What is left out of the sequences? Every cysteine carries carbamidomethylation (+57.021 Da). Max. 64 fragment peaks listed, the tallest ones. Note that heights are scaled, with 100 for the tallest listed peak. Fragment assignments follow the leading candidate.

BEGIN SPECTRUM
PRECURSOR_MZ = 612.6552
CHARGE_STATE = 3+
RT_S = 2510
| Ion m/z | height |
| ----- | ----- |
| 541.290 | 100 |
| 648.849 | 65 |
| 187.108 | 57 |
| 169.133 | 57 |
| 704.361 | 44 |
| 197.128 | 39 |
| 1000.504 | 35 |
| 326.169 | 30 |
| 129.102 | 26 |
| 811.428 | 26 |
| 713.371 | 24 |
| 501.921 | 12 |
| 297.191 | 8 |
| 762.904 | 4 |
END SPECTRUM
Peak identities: 129.102 [y1-H2O], 169.133 [internal-VP-CO], 187.108 [a2], 197.128 [internal-VP], 297.191 [internal-PAK], 326.169 [internal-PVE], 541.290 [y15(3+)], 648.849 [y12(2+)], 704.361 [y6], 713.371 [y13(2+)], 762.904 [y14(2+)], 811.428 [y15(2+)], 1000.504 [y9]
Call: DVPVEPAKPAQDAKQDK
Estimated confidence: highly likely, 90%
Modified residues: none
Monoisotopic mass: 1834.9425 Da
Precursor mass error: +0.7 ppm
Intensity explained: 98%
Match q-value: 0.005
Protein: Glucans biosynthesis protein G (opgG, Q88D03)
Taxon: Pseudomonas putida

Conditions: Source organism: Pseudomonas putida KT2440. Conditions of this sample: strain: PaW85 (KT2440 isogenic); material: whole cells; genotype: truA deletion; medium: M9 glucose + casamino acids; time: mid-log phase. Digestion enzyme: trypsin. The measurements were made on LTQ Orbitrap XL.